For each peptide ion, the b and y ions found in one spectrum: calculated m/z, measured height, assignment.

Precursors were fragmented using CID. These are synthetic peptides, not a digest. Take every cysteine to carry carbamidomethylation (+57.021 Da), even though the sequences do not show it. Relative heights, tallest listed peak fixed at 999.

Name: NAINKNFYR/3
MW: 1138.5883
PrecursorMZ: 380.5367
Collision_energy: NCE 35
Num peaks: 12
186.087 100 b2+
243.129 20 y3++
299.171 40 b3+
300.150 20 y4++
338.182 60 y2+
364.198 70 y5++
413.214 30 b4+
421.219 150 y6++
477.761 999 y7++
485.251 30 y3+
513.280 110 y8++
541.309 10 b5+

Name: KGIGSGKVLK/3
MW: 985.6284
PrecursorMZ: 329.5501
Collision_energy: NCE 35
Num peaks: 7
147.113 87 y1+
344.721 87 y7++
359.265 87 y3+
401.263 87 y8++
420.769 348 b9++
429.774 999 y9++
688.435 43 y7+

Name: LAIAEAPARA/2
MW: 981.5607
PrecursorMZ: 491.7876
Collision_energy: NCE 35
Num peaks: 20
185.128 260 b2+
246.156 30 y2+
298.213 330 b3+
307.666 20 y6++
317.193 20 y3+
343.185 50 y7++
369.250 320 b4+
399.727 869 y8++
414.246 999 y4+
435.246 70 y9++
447.264 559 b9++
485.283 410 y5+
498.292 100 b5+
569.329 589 b6+
614.326 919 y6+
666.382 20 b7+
685.363 969 y7+
737.419 30 b8+
798.447 370 y8+
869.484 60 y9+

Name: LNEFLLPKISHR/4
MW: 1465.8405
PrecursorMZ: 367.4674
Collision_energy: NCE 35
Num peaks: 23
175.119 59 y1+
200.109 24 y3++
228.134 202 b2+
246.485 143 y6+++
256.651 12 y4++
284.180 131 y7+++
312.178 71 y2+
320.698 143 y5++
321.875 83 y8+++
357.177 107 b3+
369.224 24 y6++
370.898 36 y9+++
399.210 202 y3+
425.767 999 y7++
431.584 12 b11+++
451.926 809 y11+++
482.309 392 y8++
504.245 155 b4+
512.294 452 y4+
555.843 428 y9++
617.329 369 b5+
620.364 48 y10++
640.389 59 y5+

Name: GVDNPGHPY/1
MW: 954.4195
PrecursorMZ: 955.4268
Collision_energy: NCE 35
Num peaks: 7
416.193 10 y3+
540.241 20 b6+
570.267 130 y5+
677.300 999 b7+
684.310 110 y6+
774.353 50 b8+
799.337 20 y7+

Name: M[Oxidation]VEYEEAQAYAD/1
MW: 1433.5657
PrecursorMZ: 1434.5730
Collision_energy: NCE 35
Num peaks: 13
567.241 20 y5+
638.278 10 y6+
668.260 20 b5+
767.321 10 y7+
797.302 70 b6+
868.339 120 b7+
896.363 20 y8+
996.398 230 b8+
1059.427 20 y9+
1067.435 739 b9+
1188.469 30 y10+
1230.498 999 b10+
1301.535 999 b11+

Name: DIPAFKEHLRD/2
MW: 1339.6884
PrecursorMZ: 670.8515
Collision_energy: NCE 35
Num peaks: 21
229.118 20 b2+
290.146 30 y2+
397.208 50 b4+
399.217 20 y6++
401.211 20 b7++
403.230 80 y3+
469.740 20 b8++
472.751 30 y7++
508.270 30 y8++
526.282 30 b9++
540.289 150 y4+
544.277 50 b5+
556.796 999 y9++
604.333 669 b10++
613.338 639 y10++
797.426 80 y6+
801.414 60 b7+
944.495 80 y7+
1015.532 50 y8+
1051.557 10 b9+
1112.585 50 y9+

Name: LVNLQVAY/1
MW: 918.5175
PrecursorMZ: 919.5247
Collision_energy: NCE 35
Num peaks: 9
327.203 70 b3+
440.287 100 b4+
480.245 90 y4+
568.345 300 b5+
593.329 50 y5+
667.414 849 b6+
707.372 40 y6+
738.451 999 b7+
806.441 30 y7+